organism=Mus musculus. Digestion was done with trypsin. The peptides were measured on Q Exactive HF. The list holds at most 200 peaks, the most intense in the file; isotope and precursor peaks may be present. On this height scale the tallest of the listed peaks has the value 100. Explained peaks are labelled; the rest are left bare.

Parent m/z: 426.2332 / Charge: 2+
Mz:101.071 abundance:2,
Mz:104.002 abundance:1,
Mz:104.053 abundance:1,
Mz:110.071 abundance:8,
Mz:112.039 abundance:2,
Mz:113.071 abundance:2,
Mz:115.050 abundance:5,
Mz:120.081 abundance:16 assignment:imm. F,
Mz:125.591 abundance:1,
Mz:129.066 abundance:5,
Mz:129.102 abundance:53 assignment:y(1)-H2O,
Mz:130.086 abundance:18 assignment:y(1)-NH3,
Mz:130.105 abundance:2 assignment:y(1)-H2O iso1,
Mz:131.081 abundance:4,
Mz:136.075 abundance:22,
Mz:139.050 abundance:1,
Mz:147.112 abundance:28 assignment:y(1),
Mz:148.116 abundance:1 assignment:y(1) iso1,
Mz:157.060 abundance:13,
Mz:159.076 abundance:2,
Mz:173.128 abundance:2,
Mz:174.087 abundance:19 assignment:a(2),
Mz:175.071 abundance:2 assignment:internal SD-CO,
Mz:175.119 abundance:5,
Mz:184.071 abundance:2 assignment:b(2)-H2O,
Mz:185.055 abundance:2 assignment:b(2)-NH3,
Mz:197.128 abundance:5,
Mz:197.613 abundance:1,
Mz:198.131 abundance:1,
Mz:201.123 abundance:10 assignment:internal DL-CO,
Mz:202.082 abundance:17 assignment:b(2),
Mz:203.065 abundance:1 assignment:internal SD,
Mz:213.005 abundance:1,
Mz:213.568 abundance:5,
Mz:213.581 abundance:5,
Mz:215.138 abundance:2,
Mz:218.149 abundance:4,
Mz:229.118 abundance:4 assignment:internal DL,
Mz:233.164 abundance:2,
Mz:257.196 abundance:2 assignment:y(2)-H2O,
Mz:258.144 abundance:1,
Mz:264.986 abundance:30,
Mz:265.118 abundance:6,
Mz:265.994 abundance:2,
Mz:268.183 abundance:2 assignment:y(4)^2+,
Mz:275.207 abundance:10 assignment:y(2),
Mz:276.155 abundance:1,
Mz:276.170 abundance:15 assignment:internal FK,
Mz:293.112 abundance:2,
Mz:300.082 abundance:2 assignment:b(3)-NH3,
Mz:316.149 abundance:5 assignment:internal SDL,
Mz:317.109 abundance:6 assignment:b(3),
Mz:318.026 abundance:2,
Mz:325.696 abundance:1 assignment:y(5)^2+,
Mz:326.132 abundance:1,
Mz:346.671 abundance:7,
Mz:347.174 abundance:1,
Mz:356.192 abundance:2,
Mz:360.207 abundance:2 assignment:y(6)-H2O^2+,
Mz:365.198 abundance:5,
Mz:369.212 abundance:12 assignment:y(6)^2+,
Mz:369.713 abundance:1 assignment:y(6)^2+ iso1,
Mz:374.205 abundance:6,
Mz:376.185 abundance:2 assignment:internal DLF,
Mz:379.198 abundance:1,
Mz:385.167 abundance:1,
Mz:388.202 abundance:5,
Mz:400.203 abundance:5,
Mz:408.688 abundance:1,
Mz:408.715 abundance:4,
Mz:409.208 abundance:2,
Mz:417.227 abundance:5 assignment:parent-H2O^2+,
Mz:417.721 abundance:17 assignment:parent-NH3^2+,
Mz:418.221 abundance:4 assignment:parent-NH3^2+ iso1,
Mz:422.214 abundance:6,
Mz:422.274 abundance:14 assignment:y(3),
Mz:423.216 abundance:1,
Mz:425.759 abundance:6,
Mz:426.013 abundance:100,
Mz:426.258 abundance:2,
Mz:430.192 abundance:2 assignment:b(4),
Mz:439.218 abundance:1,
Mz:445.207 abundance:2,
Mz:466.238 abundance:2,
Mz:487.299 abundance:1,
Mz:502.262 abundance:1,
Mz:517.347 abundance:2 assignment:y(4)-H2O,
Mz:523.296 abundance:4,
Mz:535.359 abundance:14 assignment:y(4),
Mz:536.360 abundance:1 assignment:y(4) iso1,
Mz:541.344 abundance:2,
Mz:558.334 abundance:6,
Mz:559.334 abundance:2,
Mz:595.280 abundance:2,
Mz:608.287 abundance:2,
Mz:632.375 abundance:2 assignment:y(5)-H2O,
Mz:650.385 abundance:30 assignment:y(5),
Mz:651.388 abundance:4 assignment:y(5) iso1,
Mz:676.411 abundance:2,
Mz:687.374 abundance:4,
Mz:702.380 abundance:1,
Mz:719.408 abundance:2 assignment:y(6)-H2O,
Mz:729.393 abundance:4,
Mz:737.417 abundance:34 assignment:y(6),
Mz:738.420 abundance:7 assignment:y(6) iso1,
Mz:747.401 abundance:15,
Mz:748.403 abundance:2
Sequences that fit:
1. NSDLFKK - 0.99
Molecular formula: C38H62N10O12; Calculated monoisotopic mass: 850.4549 Da; Explained intensity: 51%; Protein: DIS3-like exonuclease 2 (Dis3l2, Q8CI75); Protein positions: 256-262; Order not shown by the fragments: none